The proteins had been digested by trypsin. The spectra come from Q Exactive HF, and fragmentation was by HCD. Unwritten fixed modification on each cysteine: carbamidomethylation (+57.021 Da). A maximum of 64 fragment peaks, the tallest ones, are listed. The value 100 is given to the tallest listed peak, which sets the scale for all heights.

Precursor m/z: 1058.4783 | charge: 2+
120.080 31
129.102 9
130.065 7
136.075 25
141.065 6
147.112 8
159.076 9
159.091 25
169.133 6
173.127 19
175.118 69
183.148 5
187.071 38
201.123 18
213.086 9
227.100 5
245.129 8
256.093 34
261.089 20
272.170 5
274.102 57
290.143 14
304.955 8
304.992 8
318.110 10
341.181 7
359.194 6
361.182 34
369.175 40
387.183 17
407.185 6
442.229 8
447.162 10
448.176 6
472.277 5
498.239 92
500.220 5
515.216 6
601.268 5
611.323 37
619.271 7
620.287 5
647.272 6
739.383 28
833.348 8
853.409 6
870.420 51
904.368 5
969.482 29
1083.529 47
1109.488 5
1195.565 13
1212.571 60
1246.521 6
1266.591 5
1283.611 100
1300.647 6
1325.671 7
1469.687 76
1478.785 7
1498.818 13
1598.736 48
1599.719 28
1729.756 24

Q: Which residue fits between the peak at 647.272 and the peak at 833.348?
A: The interval measures 186.076 and matches tryptophan (W), residue mass 186.079.

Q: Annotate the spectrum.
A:
y1	175.118
y2	290.143
y3	361.182
y4	498.239
y5	611.323
y6	739.383
y7	870.420
y8	969.482
y9	1083.529
y10	1212.571
y11	1283.611
y12	1469.687
y13	1598.736
y14	1729.756
b2	187.071
b3	274.102
b4	387.183
b6	647.272
b7	833.348
b8	904.368
b11	1246.521
y7-NH3	853.409
y10-NH3	1195.565
y11-NH3	1266.591
b3-H2O	256.093
b4-H2O	369.175
b5-H2O	500.220
a2	159.076
a6	619.271
internal SL-CO	173.127
internal SL	201.123
internal LM	245.129
internal ME	261.089
imm. W	159.091

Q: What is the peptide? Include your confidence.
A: GESLMEWAENVMQIHADR
Posterior probability: 99%

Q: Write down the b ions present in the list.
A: b2, b3, b4, b6, b7, b8 and b11.